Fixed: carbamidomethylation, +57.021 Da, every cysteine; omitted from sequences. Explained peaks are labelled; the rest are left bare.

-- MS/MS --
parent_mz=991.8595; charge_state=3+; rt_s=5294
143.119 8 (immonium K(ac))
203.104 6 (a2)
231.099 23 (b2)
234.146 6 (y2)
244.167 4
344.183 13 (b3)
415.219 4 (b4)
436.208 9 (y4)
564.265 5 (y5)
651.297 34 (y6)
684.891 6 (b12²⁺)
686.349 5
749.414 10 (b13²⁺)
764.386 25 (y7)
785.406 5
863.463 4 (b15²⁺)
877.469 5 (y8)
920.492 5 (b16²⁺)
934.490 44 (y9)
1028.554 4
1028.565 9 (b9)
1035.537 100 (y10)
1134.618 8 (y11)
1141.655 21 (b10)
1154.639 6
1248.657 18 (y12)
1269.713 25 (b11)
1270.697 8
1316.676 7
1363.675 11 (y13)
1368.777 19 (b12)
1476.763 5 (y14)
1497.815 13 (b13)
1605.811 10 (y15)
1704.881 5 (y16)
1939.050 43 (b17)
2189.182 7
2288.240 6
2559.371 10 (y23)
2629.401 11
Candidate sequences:
1) TELADKVTK[Acetyl]LQVELDNVTGLLSQSDSK (tentative, 55%)
2) TELADK[Acetyl]VTKLQVELDNVTGLLSQSDSK (speculative, 35%)
Precursor neutral mass: 2972.557 Da

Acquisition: This sample is of Homo sapiens origin. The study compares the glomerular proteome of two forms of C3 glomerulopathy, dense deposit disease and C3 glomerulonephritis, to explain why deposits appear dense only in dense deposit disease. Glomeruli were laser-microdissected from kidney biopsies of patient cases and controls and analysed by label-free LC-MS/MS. Recorded for this sample: material: laser-microdissected glomeruli (FFPE kidney biopsy); clinical group: C3 glomerulonephritis. Digestion was done with trypsin.